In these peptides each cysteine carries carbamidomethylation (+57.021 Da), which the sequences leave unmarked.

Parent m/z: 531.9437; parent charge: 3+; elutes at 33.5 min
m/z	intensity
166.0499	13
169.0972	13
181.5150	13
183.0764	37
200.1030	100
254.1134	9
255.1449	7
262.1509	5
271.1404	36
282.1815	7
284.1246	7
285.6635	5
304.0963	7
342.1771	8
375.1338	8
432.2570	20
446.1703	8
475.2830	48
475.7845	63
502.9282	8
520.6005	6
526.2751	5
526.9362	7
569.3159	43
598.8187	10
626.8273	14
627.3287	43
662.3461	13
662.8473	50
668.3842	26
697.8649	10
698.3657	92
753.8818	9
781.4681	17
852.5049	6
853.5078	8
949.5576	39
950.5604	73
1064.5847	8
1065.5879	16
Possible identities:
1. AQAAGMDPALVHGLSR (confidence 99%)
PTMs: none
Theoretical neutral mass: 1592.8093 Da
Intensity explained: 53%
Cleavages seen: 11 of 15
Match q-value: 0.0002
From protein: 1,3-beta-glucan synthase (CHLRE_13g574900v5, A0A2K3CZX6)
Protein positions: 1984-1999
Neutral mass: 1592.809 Da
Order not shown by the fragments: A1-Q2, G5-M6, G13-L14, S15-R16
Marked peaks: b2 = 200.1030, y9++ = 475.2830, y5 = 569.3159, y9 = 949.5576, b2-NH3 = 183.0764, b3 = 271.1404, y6 = 668.3842, y4 = 432.2570, y7 = 781.4681, y12++ = 626.8273, internal PA = 169.0972, y13++ = 662.3461, y14++ = 697.8649, b3-NH3 = 254.1134, y10 = 1064.5847, b4 = 342.1771, internal AGMD = 375.1338, internal DPA = 284.1246, internal PAL = 282.1815, internal GMD = 304.0963, y8 = 852.5049, y2 = 262.1509

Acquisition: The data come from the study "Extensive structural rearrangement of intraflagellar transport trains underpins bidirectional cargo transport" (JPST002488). The biological source of the sample is Chlamydomonas reinhardtii. Sample conditions: strain: CC-4422 (dhc1b-3, mt+); genotype: dhc1b-3 temperature-sensitive dynein-2 heavy chain mutant; material: cilia; treatment: 34 °C for 10 hours, in situ DSSO cross-linking; medium: Tris-acetate-phosphate (TAP); extract: DSSO cross-linked peptides, size exclusion chromatography fraction; fraction: SEC C4. enzyme=trypsin. For these measurements the instrument was Orbitrap Eclipse.